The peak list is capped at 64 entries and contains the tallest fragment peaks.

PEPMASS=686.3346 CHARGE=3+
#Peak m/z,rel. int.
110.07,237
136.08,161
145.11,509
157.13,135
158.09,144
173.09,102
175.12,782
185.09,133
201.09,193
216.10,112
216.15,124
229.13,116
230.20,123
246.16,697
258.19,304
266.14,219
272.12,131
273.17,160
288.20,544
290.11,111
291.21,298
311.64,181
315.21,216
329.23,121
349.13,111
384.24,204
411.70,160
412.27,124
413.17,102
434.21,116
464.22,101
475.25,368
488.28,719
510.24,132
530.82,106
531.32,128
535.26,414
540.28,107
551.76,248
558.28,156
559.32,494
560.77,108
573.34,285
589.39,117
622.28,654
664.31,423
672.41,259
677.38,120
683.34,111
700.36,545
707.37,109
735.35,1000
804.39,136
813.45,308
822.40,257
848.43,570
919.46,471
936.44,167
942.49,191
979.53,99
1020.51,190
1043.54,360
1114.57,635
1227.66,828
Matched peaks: 175.12 [y1]; 246.16 [y2]; 464.22 [y3]; 535.26 [y4]; 664.31 [y5]; 735.35 [y6]; 848.43 [y7]; 919.46 [y8]; 1020.51 [y9]; 216.15 [b1]; 315.21 [b2]; 475.25 [b3]; 622.28 [b4]; 822.40 [b6]; 936.44 [b7]; 158.09 [y1-NH3]; 229.13 [y2-NH3]; 558.28 [b4-CH4SO]; 804.39 [b6-H2O]; 272.12 [internal AEA]; 145.11 [tag ion]
Peptide candidates:
* (itraq4)-AVC(cam)M(ox)LSNTTAIAEAW(diox)AR [90%]
Modifications: an iTRAQ 4-plex tag on the N-terminus, carbamidomethylation on C3, oxidation on M4 and dioxidation on W15 | Monoisotopic mass: 2055.9839 Da | Error: -1.0 ppm | Backbone bonds with an ion: 15 of 16 | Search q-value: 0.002 | Neutral mass: 2055.982 Da | Order not shown by the fragments: L5-S6

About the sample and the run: Organism: Mus musculus. Sample conditions: material: sperm; itraq mix: Cmtm4 knockout and wild type. Proteolysis was carried out with trypsin. Which instrument? Q Exactive.